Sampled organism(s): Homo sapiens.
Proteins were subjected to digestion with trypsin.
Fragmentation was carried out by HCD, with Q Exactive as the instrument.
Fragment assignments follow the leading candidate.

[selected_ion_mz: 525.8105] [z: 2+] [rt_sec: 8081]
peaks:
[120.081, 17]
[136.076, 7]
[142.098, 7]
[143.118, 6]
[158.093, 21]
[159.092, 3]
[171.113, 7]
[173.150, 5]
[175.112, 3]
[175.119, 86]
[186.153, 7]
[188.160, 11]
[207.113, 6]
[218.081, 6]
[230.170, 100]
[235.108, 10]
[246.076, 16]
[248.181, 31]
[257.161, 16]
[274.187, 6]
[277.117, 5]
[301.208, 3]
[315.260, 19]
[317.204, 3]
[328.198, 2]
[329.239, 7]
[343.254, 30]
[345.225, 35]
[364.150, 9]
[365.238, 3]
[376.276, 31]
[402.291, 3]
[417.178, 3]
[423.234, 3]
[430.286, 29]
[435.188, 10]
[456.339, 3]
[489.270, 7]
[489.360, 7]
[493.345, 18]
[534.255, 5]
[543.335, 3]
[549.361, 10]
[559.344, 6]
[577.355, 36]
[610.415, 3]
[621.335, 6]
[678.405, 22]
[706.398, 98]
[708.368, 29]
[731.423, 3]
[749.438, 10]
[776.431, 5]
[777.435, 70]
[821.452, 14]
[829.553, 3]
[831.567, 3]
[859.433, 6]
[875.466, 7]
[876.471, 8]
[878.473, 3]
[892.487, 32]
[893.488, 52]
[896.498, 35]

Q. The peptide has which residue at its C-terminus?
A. R, arginine.

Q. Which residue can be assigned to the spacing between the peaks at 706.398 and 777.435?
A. The gap equals 71.037 and corresponds to alanine (A), which has a residue mass of 71.037.

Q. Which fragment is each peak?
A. 175.119 -> y1 +R, 274.187 -> y2 +V, 345.225 -> y3 +A, 621.335 -> y5 +FE, 708.368 -> y6 +S, 343.254 -> b1 +[TMT6plex]-L, 430.286 -> b2 +S, 577.355 -> b3 +F, 706.398 -> b4 +E, 777.435 -> b5 +A, 158.093 -> y1-NH3, 257.161 -> y2-NH3, 328.198 -> y3-NH3, 559.344 -> b3-H2O, 315.260 -> a1, 402.291 -> a2, 549.361 -> a3, 678.405 -> a4, 749.438 -> a5, 143.118 -> internal AV-CO, 171.113 -> internal AV, 207.113 -> internal SF-CO, 235.108 -> internal SF, 277.117 -> internal FE, 364.150 -> internal SFE, 435.188 -> internal SFEA, 120.081 -> Imm-F, 230.170 -> intact tag

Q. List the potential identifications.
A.
* [TMT6plex]-LSFEAVR 99%

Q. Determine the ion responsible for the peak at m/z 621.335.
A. m/z 621.335 corresponds to y5, i.e. the last 5 residues (FEAVR), charge 1+.